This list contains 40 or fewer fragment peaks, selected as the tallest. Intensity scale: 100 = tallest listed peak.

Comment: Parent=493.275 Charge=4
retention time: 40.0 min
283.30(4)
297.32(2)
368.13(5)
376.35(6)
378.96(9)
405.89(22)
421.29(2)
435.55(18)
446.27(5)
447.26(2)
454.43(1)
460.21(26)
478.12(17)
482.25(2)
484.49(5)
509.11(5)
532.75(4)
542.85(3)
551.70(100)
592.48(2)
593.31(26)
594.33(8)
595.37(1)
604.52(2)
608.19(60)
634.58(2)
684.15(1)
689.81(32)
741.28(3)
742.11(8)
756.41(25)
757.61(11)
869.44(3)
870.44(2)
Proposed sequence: [TMT6plex]-DTFYIFNHVDIK[TMT6plex]
Match confidence: 99%
Alternative assignments: nothing close
PTMs: a TMT 6/10/11-plex tag on the N-terminus and a TMT 6/10/11-plex tag on K12; Formula: C88[13C]8H142N18[15N]2O24; Backbone bonds with an ion: 7 of 11; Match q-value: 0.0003; Neutral mass: 1969.071 Da
Explained peaks: 376.35 = y1, 478.12 = y6++, 551.70 = y7++, 368.13 = y7+++, 608.19 = y8++, 405.89 = y8+++, 689.81 = y9++, 460.21 = y9+++, 446.27 = b2, 593.31 = b3, 756.41 = b4, 378.96 = b4++, 869.44 = b5, 435.55 = b5++, 741.28 = b10++, 447.26 = b2 isotope, 594.33 = b3 isotope, 757.61 = b4 isotope, 870.44 = b5 isotope

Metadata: Source species: Homo sapiens. Sample details: material: cell line lysate. The protease here was trypsin. Run on Orbitrap Fusion, fragmented with CID. Fragment masses are of low resolution, good to about 0.5 m/z.